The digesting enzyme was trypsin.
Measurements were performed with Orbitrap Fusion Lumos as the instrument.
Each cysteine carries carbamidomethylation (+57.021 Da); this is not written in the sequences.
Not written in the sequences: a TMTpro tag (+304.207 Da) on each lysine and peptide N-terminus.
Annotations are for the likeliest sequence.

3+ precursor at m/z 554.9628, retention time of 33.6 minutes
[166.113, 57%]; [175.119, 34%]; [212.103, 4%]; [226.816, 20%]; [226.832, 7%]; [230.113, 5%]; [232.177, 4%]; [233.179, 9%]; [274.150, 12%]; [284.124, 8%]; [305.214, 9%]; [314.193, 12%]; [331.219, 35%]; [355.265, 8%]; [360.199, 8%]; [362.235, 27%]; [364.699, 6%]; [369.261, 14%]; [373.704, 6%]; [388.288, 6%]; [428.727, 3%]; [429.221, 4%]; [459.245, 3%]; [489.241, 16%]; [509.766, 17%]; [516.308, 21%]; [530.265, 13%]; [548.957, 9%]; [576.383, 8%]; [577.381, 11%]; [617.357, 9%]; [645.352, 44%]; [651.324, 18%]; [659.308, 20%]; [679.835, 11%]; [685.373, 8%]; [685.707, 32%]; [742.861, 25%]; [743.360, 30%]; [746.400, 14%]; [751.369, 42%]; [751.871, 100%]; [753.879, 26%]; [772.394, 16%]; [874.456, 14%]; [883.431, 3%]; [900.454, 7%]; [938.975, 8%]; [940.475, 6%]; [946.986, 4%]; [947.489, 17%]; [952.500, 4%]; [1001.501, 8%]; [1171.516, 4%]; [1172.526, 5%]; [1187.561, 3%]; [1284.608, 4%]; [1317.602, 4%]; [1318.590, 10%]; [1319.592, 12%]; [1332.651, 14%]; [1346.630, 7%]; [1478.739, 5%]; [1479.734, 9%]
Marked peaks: y1 +R = 175.119 | y2 +R = 331.219 | y2^2 = 166.113 | y4^2 +TD = 274.150 | y7^2 +QLE = 459.245 | y8^2 +T = 509.766 | y11^2 +PGE = 651.324 | b1 +G = 362.235 | b3 +PG = 516.308 | b4 +E = 645.352 | b5 +T = 746.400 | b6 +Q = 874.456 | b10 = 1332.651 | y2-17 = 314.193 | y3-17 = 429.221 | y4-17 = 530.265 | y5-17 = 659.308 | y6-17 = 772.394 | y7-17 = 900.454 | y8-17 = 1001.501 | y10-17 = 1187.561 | y11-17 = 1284.608 | a4 = 617.357 | parent-18^3 = 548.957 | int(TQ-18) = 212.103 | int(TQ) = 230.113 | int(PGE) = 284.124 | whole tag = 305.214
Proposed sequence: GPGETQLETDRR
Match confidence: 0.99
PTMs: only the fixed ones
Elemental formula: C62[13C]7H116N20[15N]2O25
Calculated monoisotopic mass: 1661.8658 Da
Precursor mass error: +0.5 ppm
Share of listed intensity explained: 47%
Cleavages seen: 8 of 11
Residues the ladder does not order: P2-G3, L7-E8, T9-D10